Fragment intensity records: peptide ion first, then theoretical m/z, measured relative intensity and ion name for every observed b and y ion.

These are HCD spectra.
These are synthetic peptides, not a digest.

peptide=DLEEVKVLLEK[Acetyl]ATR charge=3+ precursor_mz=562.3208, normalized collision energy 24
175.119 -- 1 = y1
229.118 -- 19 = b2
259.158 -- 2 = y4 2+
276.167 -- 4 = y2
323.680 -- 3 = y5 2+
347.204 -- 8 = y3
358.161 -- 6 = b3
380.222 -- 7 = y6 2+
436.764 -- 1 = y7 2+
463.763 -- 1 = b8 2+
486.298 -- 2 = y8 2+
487.203 -- 3 = b4
517.309 -- 11 = y4
550.345 -- 8 = y9 2+
586.272 -- 4 = b5
599.880 -- 15 = y10 2+
646.352 -- 18 = y5
664.401 -- 29 = y11 2+
669.879 -- 1 = b11 2+
714.367 -- 1 = b6
728.922 -- 100 = y12 2+
759.436 -- 11 = y6
813.435 -- 9 = b7
872.520 -- 5 = y7
926.519 -- 8 = b8
971.588 -- 3 = y8
1039.603 -- 2 = b9
1168.646 -- 1 = b10

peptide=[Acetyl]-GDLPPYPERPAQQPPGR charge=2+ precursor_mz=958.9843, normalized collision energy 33
175.119 -- 6 = y1
328.150 -- 10 = b3
329.193 -- 2 = y3
425.203 -- 5 = b4
426.246 -- 12 = y4
503.781 -- 10 = y9 2+
554.305 -- 1 = y5
582.788 -- 3 = b10 2+
616.828 -- 5 = y11 2+
746.886 -- 2 = y13 2+
795.413 -- 26 = y14 2+
850.453 -- 8 = y8
851.955 -- 100 = y15 2+
1067.516 -- 2 = b9
1164.568 -- 2 = b10
1491.723 -- 4 = b13

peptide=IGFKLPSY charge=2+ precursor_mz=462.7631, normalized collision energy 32
171.113 -- 14 = b2
182.081 -- 27 = y1
269.113 -- 14 = y2
318.181 -- 2 = b3
366.166 -- 60 = y3
372.226 -- 1 = b7 2+
446.276 -- 100 = b4
479.250 -- 20 = y4
559.360 -- 14 = b5
607.345 -- 7 = y5
656.413 -- 2 = b6
743.445 -- 5 = b7
754.413 -- 6 = y6
811.435 -- 17 = y7

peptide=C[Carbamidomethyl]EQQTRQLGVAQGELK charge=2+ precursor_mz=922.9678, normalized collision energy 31
147.113 -- 34 = y1
260.197 -- 74 = y2
290.081 -- 30 = b2
389.239 -- 8 = y3
418.139 -- 11 = b3
446.261 -- 70 = y4
551.259 -- 33 = b9 2+
574.320 -- 31 = y5
600.793 -- 11 = b10 2+
636.312 -- 9 = b11 2+
645.357 -- 82 = y6
700.341 -- 10 = b12 2+
728.852 -- 25 = b13 2+
744.425 -- 11 = y7
778.431 -- 50 = y14 2+
793.373 -- 9 = b14 2+
801.446 -- 39 = y8
803.346 -- 31 = b6
931.405 -- 11 = b7
1044.489 -- 55 = b8
1101.511 -- 35 = b9
1200.579 -- 100 = b10
1271.616 -- 65 = b11
1299.738 -- 9 = y12
1399.675 -- 32 = b12
1585.739 -- 33 = b14

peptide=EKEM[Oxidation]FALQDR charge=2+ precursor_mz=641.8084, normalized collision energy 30
175.119 -- 49 = y1
258.145 -- 16 = b2
290.146 -- 25 = y2
387.187 -- 39 = b3
418.204 -- 63 = y3
448.718 -- 4 = y7 2+
531.289 -- 75 = y4
534.223 -- 12 = b4
577.287 -- 61 = y9 2+
602.326 -- 100 = y5
749.394 -- 96 = y6
865.412 -- 4 = b7
896.429 -- 53 = y7
993.471 -- 4 = b8
1025.472 -- 96 = y8
1108.498 -- 4 = b9

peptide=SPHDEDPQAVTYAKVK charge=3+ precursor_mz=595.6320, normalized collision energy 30
147.113 -- 9 = y1
185.092 -- 7 = b2
246.181 -- 5 = y2
304.692 -- 1 = y5 2+
322.151 -- 4 = b3
341.127 -- 5 = b6 2+
355.216 -- 14 = y6 2+
374.276 -- 7 = y3
389.654 -- 14 = b7 2+
404.750 -- 11 = y7 2+
437.178 -- 3 = b4
440.269 -- 7 = y8 2+
445.313 -- 18 = y4
453.683 -- 50 = b8 2+
489.202 -- 45 = b9 2+
538.736 -- 1 = b10 2+
552.824 -- 22 = y10 2+
566.221 -- 4 = b5
589.260 -- 4 = b11 2+
608.377 -- 38 = y5
681.247 -- 56 = b6
709.424 -- 100 = y6
732.372 -- 3 = y13 2+
778.300 -- 6 = b7
800.902 -- 8 = y14 2+
808.493 -- 48 = y7
879.530 -- 48 = y8
906.359 -- 17 = b8
977.396 -- 26 = b9
1007.588 -- 1 = y9
1076.464 -- 3 = b10

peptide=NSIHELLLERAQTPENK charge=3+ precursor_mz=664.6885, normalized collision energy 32
147.113 -- 24 = y1
202.082 -- 37 = b2
244.129 -- 15 = y4 2+
261.156 -- 59 = y2
315.166 -- 20 = b3
390.198 -- 1 = y3
452.225 -- 25 = b4
472.251 -- 6 = y8 2+
487.251 -- 35 = y4
536.773 -- 6 = y9 2+
581.268 -- 22 = b5
588.299 -- 9 = y5
593.315 -- 9 = y10 2+
603.336 -- 7 = b10 2+
638.854 -- 3 = b11 2+
649.857 -- 22 = y11 2+
694.352 -- 15 = b6
702.883 -- 20 = b12 2+
706.399 -- 37 = y12 2+
716.357 -- 2 = y6
753.407 -- 29 = b13 2+
770.920 -- 66 = y13 2+
787.394 -- 4 = y7
807.436 -- 10 = b7
839.450 -- 100 = y14 2+
866.455 -- 23 = b15 2+
895.992 -- 16 = y15 2+
920.520 -- 2 = b8
923.476 -- 6 = b16 2+
939.508 -- 2 = y16 2+
943.496 -- 2 = y8
1049.563 -- 2 = b9
1072.538 -- 2 = y9
1185.622 -- 5 = y10
1411.790 -- 4 = y12

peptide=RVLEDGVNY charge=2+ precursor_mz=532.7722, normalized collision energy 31
182.081 -- 31 = y1
256.177 -- 4 = b2
296.124 -- 22 = y2
335.680 -- 2 = b6 2+
369.261 -- 10 = b3
498.303 -- 12 = b4
613.330 -- 22 = b5
670.352 -- 100 = b6
769.420 -- 65 = b7
883.463 -- 45 = b8

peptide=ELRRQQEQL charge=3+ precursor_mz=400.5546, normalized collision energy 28
132.102 -- 19 = y1
243.134 -- 11 = b2
342.201 -- 5 = b5 2+
406.230 -- 23 = b6 2+
470.752 -- 100 = b7 2+
479.265 -- 55 = y7 2+
517.262 -- 19 = y4
534.781 -- 91 = b8 2+

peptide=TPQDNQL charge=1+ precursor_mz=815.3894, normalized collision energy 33
199.108 -- 45 = b2
260.160 -- 20 = y2
327.166 -- 27 = b3
442.193 -- 98 = b4
556.236 -- 100 = b5
684.295 -- 55 = b6
714.342 -- 77 = y6